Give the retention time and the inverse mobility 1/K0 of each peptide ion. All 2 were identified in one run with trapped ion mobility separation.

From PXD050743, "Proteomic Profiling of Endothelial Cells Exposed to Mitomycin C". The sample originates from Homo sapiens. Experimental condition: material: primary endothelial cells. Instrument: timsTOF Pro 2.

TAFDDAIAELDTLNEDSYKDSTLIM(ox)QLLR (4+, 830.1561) RT 63.1 min; 1/K0 = 1.051
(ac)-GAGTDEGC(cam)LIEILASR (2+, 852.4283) RT 59.4 min; 1/K0 = 1.081